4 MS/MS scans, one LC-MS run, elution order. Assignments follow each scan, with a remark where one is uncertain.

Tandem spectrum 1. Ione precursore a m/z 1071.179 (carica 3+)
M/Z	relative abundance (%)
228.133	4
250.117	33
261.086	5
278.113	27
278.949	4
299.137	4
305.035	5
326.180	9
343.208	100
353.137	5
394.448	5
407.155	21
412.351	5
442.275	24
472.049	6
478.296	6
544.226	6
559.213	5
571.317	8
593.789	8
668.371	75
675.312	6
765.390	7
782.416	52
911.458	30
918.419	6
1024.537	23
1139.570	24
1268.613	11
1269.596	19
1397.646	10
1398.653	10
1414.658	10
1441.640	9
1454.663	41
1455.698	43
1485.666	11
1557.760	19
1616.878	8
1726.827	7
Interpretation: NYESTIQALHEQAASLGEEDLENPEVPAR at M+1 (prob. 99%)
Protein match: Spectrin beta chain (MEDL_33066, A0A8S3SNE2); Measured neutral mass: 3210.515 Da (M+1 peak)
What each peak is:
343.208  y3
442.275  y4
571.317  y5
668.371  y6
782.416  y7
911.458  y8
1024.537  y9
1139.570  y10
1268.613  y11
1397.646  y12
1454.663  y13
278.113  b2
407.155  b3
1414.658  b12
326.180  y3-NH3
765.390  y7-NH3
261.086  b2-NH3
250.117  a2
1398.653  y12 M+1

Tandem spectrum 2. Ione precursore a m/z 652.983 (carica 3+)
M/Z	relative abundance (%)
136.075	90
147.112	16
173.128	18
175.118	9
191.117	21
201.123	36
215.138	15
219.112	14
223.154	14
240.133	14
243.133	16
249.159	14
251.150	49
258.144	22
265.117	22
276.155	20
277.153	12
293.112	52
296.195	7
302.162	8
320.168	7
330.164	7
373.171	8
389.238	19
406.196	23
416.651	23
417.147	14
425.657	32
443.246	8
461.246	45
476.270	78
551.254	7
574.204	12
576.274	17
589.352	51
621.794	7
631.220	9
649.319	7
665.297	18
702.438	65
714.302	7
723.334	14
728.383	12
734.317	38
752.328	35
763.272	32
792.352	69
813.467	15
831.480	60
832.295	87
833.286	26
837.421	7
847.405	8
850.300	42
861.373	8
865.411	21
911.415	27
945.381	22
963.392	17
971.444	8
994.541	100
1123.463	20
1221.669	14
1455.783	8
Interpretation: HLS[+79.9663]SSGNSLYELLSLEK (prob. 65%) or HLSS[+79.9663]SGNSLYELLSLEK (prob. 25%) or HLSSS[+79.9663]GNSLYELLSLEK (prob. 10%)
The doubt is over which residue is modified.
Protein match: DNAJC5 (MEDL_24286, A0A8S3RV80); Measured neutral mass: 1955.927 Da
What each peak is (best match):
147.112  y1
276.155  y2
389.238  y3
476.270  y4
589.352  y5
702.438  y6
831.480  y7
994.541  y8
251.150  b2
763.272  b7
850.300  b8
425.657  b8 2+
963.392  b9
258.144  y2-H2O
813.467  y7-H2O
320.168  b3-H3PO4
574.204  b5-H2O
551.254  b6-H3PO4
631.220  b6-H2O
665.297  b7-H3PO4
752.328  b8-H3PO4
832.295  b8-H2O
833.286  b8-NH3
416.651  b8-H2O 2+
417.147  b8-NH3 2+
865.411  b9-H3PO4
945.381  b9-H2O
223.154  a2
173.128  int. SL-CO
201.123  int. SL
215.138  int. EL-CO
243.133  int. EL
249.159  int. LY-CO
265.117  int. YE-CO
277.153  int. LY
293.112  int. YE
330.164  int. SLE
406.196  int. LYE
443.246  int. ELLS
136.075  imm. Y

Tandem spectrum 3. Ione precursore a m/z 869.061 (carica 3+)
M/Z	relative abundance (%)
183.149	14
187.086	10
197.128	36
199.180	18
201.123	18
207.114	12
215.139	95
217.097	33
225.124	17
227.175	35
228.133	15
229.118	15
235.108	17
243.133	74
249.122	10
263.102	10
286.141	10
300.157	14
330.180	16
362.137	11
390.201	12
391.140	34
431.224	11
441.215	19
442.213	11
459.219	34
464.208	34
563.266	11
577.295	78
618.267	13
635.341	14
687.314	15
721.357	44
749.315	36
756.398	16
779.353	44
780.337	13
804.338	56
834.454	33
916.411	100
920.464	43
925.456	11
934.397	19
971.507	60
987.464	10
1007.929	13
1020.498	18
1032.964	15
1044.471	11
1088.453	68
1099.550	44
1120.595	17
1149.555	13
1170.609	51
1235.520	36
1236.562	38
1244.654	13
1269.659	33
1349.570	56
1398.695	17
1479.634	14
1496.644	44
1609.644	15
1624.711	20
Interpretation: ELFSIM[+15.9949]GWQFNFGDHSDLSSDR at M+1 (prob. 98%)
Protein match: GPR139 (MEDL_64786, A0A8S3VDY2); Measured neutral mass: 2604.161 Da (M+1 peak)
What each peak is:
464.208  y4
577.295  y5
779.353  y7
916.411  y8
1088.453  y10
1235.520  y11
618.267  y11 2+
1349.570  y12
1496.644  y13
1624.711  y14
934.397  y16 2+
1007.929  y17 2+
243.133  b2
390.201  b3
1479.634  y13-NH3
804.338  y14-NH3 2+
225.124  b2-H2O
459.219  b4-H2O
215.139  a2
201.123  int. SI
207.114  int. FS-CO
217.097  int. FS-H2O
229.118  int. DL
235.108  int. FS
391.140  int. M[+15.9949]GW

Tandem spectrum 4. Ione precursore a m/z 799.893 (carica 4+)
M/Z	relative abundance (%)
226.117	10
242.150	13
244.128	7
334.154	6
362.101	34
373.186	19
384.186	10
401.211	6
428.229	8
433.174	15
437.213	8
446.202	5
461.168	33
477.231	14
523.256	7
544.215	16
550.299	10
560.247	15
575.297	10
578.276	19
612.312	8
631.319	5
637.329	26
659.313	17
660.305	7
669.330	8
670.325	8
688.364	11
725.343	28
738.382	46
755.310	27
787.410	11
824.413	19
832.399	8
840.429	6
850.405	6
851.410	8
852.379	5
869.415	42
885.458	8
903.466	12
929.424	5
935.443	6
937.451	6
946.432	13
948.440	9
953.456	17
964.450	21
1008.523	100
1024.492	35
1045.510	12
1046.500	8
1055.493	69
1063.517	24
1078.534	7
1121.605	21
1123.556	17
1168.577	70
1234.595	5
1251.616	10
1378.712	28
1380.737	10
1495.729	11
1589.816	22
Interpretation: EFKPQGYNVPTANC[+57.0215]PNPILWMTSLFDR at M+1 (prob. 90%) or EFKPQGYNVPTAN[+0.9840]C[+57.0215]PNPILWMTSLFDR (prob. 5%)
The 1 Da shift has two readings: isotope or deamidation.
Protein match: NAD-dependent epimerase/dehydratase domain-containing protein (MEDL_32712, A0A8S3SEA7); Measured neutral mass: 3195.543 Da (M+1 peak)
What each peak is (best match):
437.213  y3
550.299  y4
637.329  y5
738.382  y6
869.415  y7
1055.493  y8
1168.577  y9
1378.712  y11
1589.816  y13
850.405  b7
964.450  b8
1063.517  b9
631.319  b11 2+
851.410  y7-H2O
612.312  b5-H2O
669.330  b6-H2O
670.325  b6-NH3
832.399  b7-H2O
946.432  b8-H2O
1045.510  b9-H2O
1046.500  b9-NH3
523.256  b9-H2O 2+
226.117  int. PQ
384.186  int. PTAN
446.202  int. PQGY
544.215  int. PTANC[+57.0215]
560.247  int. PQGYN
659.313  int. PQGYNV

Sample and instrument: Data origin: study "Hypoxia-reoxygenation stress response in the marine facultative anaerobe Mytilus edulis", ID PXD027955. This one is from Mytilus edulis. Sample conditions: material: digestive gland mitochondria; extract: phosphoprotein enrichment; treatment: normoxic control. Digest: trypsin. What were the spectra measured on? Q Exactive.